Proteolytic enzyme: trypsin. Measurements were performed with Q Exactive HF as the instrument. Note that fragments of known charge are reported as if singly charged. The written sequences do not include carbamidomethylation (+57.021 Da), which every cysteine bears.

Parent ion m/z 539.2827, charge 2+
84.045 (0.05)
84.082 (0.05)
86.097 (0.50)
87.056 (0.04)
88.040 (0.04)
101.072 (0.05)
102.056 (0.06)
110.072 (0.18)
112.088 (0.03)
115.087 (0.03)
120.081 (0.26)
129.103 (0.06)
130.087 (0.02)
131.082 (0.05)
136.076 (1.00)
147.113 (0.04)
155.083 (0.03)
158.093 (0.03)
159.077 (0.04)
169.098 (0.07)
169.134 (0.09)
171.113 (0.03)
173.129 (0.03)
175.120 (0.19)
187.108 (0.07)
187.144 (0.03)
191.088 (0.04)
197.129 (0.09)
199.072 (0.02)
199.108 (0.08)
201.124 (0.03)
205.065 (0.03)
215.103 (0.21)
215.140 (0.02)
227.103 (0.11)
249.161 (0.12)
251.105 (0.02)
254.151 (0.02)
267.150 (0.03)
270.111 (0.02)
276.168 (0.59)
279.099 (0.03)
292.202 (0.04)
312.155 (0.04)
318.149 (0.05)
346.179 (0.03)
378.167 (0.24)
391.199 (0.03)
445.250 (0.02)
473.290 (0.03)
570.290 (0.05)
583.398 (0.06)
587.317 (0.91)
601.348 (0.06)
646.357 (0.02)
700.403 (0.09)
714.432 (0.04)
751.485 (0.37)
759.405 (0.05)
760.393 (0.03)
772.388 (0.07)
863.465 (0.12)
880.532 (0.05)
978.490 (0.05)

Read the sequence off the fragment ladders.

The precursor, m/z 539.2827 with charge state 2+, has neutral mass 1076.551 Da.

Take water plus a proton (19.018) as the start and read the y series from the C-terminus:
y1 175.120: +156.102 = R
y2 276.168: +101.048 = T
y3 391.199: +115.031 = D
y5 587.317: +196.118 = possibly P + V
y6 700.403: +113.086 = L/I
y7 863.465: +163.062 = Y
y8 978.490: +115.025 = D
Subtracting the last y ion from MH+: 99.07 = V

b ions read from the N-terminal end; the starting point is a proton (1.007):
b2 215.103: +214.096 = possibly D + V
b3 378.167: +163.064 = Y

Partial sequence: VDYL[196.118]DTR. L stands for leucine or isoleucine, which have the same mass.

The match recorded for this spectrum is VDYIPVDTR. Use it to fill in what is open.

Gap 196.118 -> PV (196.121)
Its calculated mass is 1076.550 Da, and the precursor gives 1076.551.

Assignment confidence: 99%
Peaks accounted for: 86.097 is imm L/I, 88.040 is imm D, 112.088 is imm R-NH3, 136.076 is imm Y, 158.093 is y1-NH3+, 169.134 is internal PV-CO, 175.120 is y1+, 187.108 is a2+, 197.129 is internal PV, 215.103 is b2+, 251.105 is internal DY-CO, 276.168 is y2+, 279.099 is internal DY, 312.155 is internal PVD, 378.167 is b3+, 391.199 is y3+, 570.290 is b5-H2O+, 587.317 is y5+, 700.403 is y6+, 863.465 is y7+, 978.490 is y8+